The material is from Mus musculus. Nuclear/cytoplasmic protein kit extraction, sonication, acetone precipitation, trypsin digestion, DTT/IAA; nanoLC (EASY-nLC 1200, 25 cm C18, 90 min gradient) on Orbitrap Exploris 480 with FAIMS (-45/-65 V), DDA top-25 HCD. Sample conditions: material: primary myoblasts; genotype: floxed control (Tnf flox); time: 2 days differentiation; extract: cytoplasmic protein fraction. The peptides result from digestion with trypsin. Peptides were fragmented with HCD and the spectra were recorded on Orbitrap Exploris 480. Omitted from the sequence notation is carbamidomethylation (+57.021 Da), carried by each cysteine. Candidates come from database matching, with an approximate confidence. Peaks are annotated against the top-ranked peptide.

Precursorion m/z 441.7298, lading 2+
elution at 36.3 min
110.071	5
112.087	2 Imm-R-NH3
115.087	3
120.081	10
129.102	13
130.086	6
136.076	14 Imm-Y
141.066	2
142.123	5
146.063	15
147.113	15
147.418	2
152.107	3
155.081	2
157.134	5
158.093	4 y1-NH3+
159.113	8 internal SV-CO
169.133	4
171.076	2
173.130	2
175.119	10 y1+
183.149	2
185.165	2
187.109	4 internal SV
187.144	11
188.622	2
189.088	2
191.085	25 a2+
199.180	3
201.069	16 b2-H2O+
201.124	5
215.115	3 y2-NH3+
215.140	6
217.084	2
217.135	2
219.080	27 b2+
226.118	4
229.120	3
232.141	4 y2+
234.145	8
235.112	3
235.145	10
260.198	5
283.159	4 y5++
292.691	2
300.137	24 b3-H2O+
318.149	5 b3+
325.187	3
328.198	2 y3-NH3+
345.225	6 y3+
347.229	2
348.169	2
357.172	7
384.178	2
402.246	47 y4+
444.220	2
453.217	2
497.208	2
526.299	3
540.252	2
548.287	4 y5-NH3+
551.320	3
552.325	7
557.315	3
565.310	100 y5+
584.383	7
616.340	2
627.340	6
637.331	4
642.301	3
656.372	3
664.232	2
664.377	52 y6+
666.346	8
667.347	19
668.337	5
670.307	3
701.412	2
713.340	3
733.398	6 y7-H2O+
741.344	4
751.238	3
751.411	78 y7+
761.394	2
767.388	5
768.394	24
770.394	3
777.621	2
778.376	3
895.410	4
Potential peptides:
1) MSVYGLGR (99%)
PTMs: none
Formula: C38H63N11O11S
Intensity explained: 58%
Bond coverage: 7 of 7
Protein match: Calponin-3 (Cnn3, Q9DAW9)
Residues: 258-265
Protein's organism: Mus musculus
Measured neutral mass: 881.445 Da
Cleavage: one end was not made by the enzyme